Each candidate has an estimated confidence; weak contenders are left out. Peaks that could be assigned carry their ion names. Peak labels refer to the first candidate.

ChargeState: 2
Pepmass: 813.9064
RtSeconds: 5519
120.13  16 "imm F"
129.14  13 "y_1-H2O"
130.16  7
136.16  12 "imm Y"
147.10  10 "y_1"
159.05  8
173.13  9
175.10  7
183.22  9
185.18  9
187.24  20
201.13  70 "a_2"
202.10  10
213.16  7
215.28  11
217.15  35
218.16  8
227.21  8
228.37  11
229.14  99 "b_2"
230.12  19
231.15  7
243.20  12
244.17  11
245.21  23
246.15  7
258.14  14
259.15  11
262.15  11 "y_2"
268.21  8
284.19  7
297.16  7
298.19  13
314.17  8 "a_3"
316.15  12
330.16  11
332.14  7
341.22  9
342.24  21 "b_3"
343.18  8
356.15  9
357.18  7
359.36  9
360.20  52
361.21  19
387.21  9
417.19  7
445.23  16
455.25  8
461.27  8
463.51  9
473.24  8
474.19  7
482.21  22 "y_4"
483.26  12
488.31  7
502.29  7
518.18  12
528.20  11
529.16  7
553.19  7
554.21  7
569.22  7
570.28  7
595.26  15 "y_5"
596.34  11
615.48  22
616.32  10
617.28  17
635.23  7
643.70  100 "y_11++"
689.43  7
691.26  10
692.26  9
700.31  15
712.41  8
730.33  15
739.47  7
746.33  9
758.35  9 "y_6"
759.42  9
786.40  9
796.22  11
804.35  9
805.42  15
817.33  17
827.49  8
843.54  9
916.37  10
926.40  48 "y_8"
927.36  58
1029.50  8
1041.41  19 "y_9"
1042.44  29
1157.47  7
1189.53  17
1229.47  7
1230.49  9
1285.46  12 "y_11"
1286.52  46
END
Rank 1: DLLPFDPAYIGYDK
Estimated confidence: 0.99
Theoretical neutral mass: 1625.7977 Da
Precursor mass error: +0.3 ppm
Bonds covered: 9 of 13
From protein: Putative virion structural protein 25 (SPN3US_0258, G5DF01)
Protein positions: 778-791
Precursor neutral mass: 1625.798 Da
Order not shown by the fragments: D1-L2, P4-F5, P7-A8, G11-Y12

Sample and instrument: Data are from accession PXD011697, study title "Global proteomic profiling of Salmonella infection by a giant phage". Taxon: Salmonella phage SPN3US. The sample: material: cells; medium: M9CA medium with glucose. Digestion: trypsin. Spectra from Orbitrap Fusion Lumos. Expect fragment mass errors of up to 0.5 m/z.